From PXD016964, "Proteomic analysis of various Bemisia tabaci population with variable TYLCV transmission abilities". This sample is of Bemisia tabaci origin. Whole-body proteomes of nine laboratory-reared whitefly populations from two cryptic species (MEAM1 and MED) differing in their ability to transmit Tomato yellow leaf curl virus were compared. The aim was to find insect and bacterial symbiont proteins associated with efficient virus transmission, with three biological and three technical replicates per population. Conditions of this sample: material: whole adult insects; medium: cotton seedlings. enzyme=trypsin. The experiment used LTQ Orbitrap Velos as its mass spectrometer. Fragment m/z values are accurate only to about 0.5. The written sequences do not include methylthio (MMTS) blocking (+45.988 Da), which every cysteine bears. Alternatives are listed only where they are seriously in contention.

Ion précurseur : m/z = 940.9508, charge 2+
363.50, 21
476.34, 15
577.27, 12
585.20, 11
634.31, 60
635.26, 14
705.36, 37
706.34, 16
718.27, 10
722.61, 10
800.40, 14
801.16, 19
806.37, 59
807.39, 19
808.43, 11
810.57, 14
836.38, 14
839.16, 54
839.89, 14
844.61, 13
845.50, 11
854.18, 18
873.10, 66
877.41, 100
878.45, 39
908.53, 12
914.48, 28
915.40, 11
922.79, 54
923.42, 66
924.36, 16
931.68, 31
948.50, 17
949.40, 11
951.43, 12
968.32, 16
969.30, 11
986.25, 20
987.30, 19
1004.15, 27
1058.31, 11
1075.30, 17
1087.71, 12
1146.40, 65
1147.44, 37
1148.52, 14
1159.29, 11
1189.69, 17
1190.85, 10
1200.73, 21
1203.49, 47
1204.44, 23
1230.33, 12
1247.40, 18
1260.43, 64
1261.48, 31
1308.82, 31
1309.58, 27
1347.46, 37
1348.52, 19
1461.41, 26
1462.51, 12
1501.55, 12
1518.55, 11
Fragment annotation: 476.34 y4; 577.27 y5; 634.31 y6; 705.36 y7; 806.37 y8; 877.41 y9; 948.50 y10; 1146.40 y12; 1203.49 y13; 1260.43 y14; 1347.46 y15; 1461.41 y16; 810.57 y18++; 1004.15 b12; 1075.30 b13; 1247.40 b15; 1518.55 b18; 718.27 b9-NH3; 986.25 b12-H2O; 1058.31 b13-NH3; 1159.29 b14-NH3; 1230.33 b15-NH3; 1501.55 b18-NH3; 931.68 prec-H2O++; 635.26 y6 13C; 706.34 y7 13C; 807.39 y8 13C; 878.45 y9 13C; 949.40 y10 13C; 1147.44 y12 13C; 1204.44 y13 13C; 1261.48 y14 13C; 1348.52 y15 13C; 1462.51 y16 13C
Likeliest peptide: SSSSANSGGPTAATAGTLSEK
Match confidence: high
PTMs: none
Precursor mass error: +5.9 ppm
Explained intensity: 59%
Bond coverage: 14 of 20
Protein match: Calponin-homology (CH) domain-containing protein (BEMITA_LOCUS11380, A0A9P0CGX5)
Species: Bemisia tabaci
Observed mass: 1879.887 Da